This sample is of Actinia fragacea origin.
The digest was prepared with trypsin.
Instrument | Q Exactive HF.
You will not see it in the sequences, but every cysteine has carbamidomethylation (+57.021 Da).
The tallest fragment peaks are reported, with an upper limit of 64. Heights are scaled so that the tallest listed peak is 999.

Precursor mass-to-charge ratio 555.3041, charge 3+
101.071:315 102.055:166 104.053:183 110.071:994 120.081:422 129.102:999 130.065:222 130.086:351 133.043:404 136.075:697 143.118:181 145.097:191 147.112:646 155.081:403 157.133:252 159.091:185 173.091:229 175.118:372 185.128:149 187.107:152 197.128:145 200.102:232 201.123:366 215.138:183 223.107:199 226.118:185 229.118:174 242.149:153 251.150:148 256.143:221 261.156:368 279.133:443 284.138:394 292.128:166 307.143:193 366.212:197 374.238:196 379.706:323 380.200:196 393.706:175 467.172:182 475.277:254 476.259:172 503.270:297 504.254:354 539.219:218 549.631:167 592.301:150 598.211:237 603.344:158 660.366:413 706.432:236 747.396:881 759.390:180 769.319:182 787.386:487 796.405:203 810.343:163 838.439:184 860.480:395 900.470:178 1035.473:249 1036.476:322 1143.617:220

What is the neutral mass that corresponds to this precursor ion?
From (m/z − 1.00728) × 3 we get 1662.890 Da.

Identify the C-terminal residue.
K, that is, lysine.

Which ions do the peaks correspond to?
a1 (101.071) | imm H (110.071) | y1-H2O (129.102) | y1-NH3 (130.086) | y1 (147.112) | imm W (159.091) | b2 (200.102) | y2 (261.156) | b4-H2O (366.212) | y3 (374.238) | b7-H2O++ (393.706) | b5-H2O (503.270) | b5-NH3 (504.254) | y6 (603.344) | y7 (660.366) | y8 (747.396) | b15++ (759.390) | b7-NH3 (787.386) | y9 (860.480) | b8-NH3 (900.470) | y11 (1143.617)

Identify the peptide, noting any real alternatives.
QALAHPWISGGTALNK
Est. probability: 0.99